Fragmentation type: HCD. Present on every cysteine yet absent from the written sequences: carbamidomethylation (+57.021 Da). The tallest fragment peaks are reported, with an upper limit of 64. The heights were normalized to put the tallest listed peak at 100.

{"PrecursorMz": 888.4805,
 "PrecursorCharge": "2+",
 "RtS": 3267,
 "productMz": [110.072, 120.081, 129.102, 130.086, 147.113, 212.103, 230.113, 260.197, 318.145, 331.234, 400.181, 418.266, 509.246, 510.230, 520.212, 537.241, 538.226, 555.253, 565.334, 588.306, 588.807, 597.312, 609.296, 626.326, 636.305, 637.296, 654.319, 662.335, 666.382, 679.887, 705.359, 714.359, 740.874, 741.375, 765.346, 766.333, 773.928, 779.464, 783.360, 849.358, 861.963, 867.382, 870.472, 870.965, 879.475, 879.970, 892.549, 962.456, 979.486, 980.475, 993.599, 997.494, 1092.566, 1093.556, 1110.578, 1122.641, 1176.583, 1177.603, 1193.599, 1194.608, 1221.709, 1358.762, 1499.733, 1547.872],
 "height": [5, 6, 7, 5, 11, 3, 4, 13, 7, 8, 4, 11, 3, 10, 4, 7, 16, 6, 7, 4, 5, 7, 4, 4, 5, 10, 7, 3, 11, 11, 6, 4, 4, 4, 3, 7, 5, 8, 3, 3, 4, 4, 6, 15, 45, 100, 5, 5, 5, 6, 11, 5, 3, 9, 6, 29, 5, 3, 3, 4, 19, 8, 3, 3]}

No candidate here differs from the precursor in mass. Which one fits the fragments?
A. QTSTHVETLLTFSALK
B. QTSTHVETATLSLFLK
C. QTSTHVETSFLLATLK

Option A: QTSTHVETLLTFSALK. The counts of b and y ions that match are 20 for A, 13 for B and 13 for C.

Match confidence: 99%
Identified fragments: 110.07: Imm-H; 120.08: Imm-F; 129.10: y1-H2O; 130.09: y1-NH3; 147.11: y1; 212.10: b2-H2O; 230.11: b2; 260.20: y2; 331.23: y3; 400.18: b4-H2O; 418.27: y4; 537.24: b5-H2O; 538.23: b5-NH3; 555.25: b5; 565.33: y5; 597.31: b11-H2O²⁺; 626.33: a6; 636.31: b6-H2O; 637.30: b6-NH3; 654.32: b6; 666.38: y6; 679.89: y12²⁺; 714.36: b13-H2O²⁺; 765.35: b7-H2O; 766.33: b7-NH3; 773.93: y14²⁺; 779.46: y7; 783.36: b7; 867.38: b8-NH3; 879.48: prec-H2O²⁺; 879.97: prec-NH3²⁺; 892.55: y8; 979.49: b9-H2O; 980.48: b9-NH3; 993.60: y9; 997.49: b9; 1092.57: b10-H2O; 1093.56: b10-NH3; 1110.58: b10; 1122.64: y10; 1194.61: b11-NH3; 1221.71: y11; 1358.76: y12; 1499.73: b14-NH3